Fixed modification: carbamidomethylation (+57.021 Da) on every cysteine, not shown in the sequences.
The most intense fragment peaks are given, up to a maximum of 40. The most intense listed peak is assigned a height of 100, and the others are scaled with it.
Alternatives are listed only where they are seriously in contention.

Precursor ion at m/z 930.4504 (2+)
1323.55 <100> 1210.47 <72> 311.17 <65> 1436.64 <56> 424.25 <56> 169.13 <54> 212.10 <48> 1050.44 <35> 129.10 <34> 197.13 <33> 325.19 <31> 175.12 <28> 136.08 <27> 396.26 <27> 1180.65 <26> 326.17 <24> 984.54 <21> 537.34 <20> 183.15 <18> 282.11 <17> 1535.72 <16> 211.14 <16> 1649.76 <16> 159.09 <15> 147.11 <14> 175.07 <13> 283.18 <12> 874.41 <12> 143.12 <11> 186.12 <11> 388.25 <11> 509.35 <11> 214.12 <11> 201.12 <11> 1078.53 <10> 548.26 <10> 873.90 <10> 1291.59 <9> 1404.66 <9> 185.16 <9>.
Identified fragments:
  175.12 y1 +R
  548.26 y5
  1050.44 y9
  1210.47 y10 +C
  1323.55 y11 +L
  1436.64 y12 +I
  1535.72 y13 +V
  1649.76 y14 +N
  873.90 y15²⁺ +P
  211.14 b2 +IP
  325.19 b3 +N
  424.25 b4 +V
  537.34 b5 +I
  183.15 a2
  396.26 a4
  509.35 a5
  186.12 int(NV-CO)
  212.10 int(PN)
  214.12 int(NV)
  311.17 int(PNV)
  136.08 immonium Y
  874.41 y15²⁺ iso1
Candidates, best first:
* IPNVILCGH(ox)YECGGVR	0.70
Precursor neutral mass: 1858.886 Da

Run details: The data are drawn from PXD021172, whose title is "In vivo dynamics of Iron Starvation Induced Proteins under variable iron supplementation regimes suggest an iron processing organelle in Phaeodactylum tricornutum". Organism: Phaeodactylum tricornutum. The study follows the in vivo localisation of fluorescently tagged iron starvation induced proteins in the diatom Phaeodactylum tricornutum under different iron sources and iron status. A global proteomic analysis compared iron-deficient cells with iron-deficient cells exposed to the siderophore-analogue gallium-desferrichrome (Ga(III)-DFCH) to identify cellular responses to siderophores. Conditions of this sample: material: cells. Proteolytic enzyme: trypsin. Recorded on Q Exactive Plus.